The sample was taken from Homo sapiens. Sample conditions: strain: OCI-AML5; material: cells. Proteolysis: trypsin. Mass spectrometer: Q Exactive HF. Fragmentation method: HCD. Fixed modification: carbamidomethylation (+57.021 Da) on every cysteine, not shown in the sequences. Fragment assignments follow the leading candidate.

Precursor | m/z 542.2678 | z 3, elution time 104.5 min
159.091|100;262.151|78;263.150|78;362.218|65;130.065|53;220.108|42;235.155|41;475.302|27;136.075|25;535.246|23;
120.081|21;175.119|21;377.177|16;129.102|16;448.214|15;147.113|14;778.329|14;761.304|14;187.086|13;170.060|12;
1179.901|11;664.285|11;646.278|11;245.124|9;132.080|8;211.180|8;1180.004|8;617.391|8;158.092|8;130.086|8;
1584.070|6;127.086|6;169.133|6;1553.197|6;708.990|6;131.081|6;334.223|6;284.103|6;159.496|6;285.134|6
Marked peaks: 159.091 -> imm(W), 262.151 -> y2, 263.150 -> b2, 362.218 -> b3, 235.155 -> a2, 475.302 -> b4, 535.246 -> y5, 175.119 -> y1, 377.177 -> y3, 448.214 -> y4, 778.329 -> y7, 761.304 -> y7-NH3, 664.285 -> y6, 646.278 -> y6-H2O, 245.124 -> y2-NH3, 132.080 -> b2++, 158.092 -> y1-NH3, 334.223 -> a3
Sequences that fit: {"[Delta:H(2)C(2)]-VHVLWWNESADSR": "strong, 90%"}
PTMs: an acetaldehyde adduct on the N-terminus; Theoretical neutral mass: 1623.7794 Da; Mass error: +1.3 ppm; Intensity explained: 65%; Cleavages seen: 10 of 12; Order not shown by the fragments: V1-H2